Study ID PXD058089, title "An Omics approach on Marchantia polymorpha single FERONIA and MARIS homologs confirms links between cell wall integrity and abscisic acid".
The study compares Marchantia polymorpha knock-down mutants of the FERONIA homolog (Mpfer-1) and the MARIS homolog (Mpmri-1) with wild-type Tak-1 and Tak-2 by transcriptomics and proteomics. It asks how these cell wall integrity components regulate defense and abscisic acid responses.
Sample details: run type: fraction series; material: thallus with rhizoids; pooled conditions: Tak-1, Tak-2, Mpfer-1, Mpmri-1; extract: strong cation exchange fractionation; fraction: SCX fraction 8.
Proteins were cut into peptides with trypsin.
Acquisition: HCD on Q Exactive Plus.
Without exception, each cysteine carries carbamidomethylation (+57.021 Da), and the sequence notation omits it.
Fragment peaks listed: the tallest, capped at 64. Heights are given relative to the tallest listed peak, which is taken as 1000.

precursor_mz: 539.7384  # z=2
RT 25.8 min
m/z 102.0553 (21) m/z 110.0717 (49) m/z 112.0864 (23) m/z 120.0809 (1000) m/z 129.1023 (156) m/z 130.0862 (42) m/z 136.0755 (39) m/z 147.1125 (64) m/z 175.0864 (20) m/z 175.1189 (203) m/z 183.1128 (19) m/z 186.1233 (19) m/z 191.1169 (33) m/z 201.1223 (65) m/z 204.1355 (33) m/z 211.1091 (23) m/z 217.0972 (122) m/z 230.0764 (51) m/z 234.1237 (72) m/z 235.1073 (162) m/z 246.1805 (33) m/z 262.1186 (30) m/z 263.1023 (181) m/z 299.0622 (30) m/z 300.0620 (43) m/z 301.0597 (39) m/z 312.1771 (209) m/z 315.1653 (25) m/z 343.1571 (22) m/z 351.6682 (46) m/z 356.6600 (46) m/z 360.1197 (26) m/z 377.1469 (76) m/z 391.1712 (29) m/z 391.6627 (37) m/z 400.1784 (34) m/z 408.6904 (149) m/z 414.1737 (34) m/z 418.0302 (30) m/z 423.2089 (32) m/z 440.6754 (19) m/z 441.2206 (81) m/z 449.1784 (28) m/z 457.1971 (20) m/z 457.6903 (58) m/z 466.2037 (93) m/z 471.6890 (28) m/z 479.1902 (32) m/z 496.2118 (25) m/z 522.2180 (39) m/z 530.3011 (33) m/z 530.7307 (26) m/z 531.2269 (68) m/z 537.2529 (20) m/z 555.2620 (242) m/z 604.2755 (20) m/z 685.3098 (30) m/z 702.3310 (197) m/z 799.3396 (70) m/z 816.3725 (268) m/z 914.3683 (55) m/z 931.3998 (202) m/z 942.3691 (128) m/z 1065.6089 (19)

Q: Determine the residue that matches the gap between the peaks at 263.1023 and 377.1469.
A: For a gap of 114.0446, the match is asparagine (N), with residue mass 114.0429.

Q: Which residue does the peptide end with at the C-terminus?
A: Arginine (R)

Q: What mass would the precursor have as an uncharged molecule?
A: By the relation M = (m/z − 1.00728) × 2, M is 1077.462 Da.

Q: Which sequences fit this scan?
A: FDNFNEHR, confident

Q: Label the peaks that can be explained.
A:
m/z 102.0553: immonium E
m/z 110.0717: immonium H
m/z 112.0864: immonium R-NH3
m/z 120.0809: immonium F
m/z 175.1189: y1
m/z 230.0764: internal DN
m/z 234.1237: internal NF-CO
m/z 235.1073: a2
m/z 262.1186: internal NF
m/z 263.1023: b2
m/z 312.1771: y2
m/z 343.1571: y5-NH3++
m/z 351.6682: y5++
m/z 360.1197: b3-NH3
m/z 377.1469: b3
m/z 400.1784: y6-NH3++
m/z 408.6904: y6++
m/z 423.2089: y3-H2O
m/z 441.2206: y3
m/z 457.1971: y7-H2O++
m/z 457.6903: y7-NH3++
m/z 466.2037: y7++
m/z 530.7307: precursor-H2O++
m/z 531.2269: precursor-NH3++
m/z 537.2529: y4-H2O
m/z 555.2620: y4
m/z 685.3098: y5-NH3
m/z 702.3310: y5
m/z 799.3396: y6-NH3
m/z 816.3725: y6
m/z 914.3683: y7-NH3
m/z 931.3998: y7

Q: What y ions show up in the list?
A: y1, y2, y3, y4, y5, y6 and y7.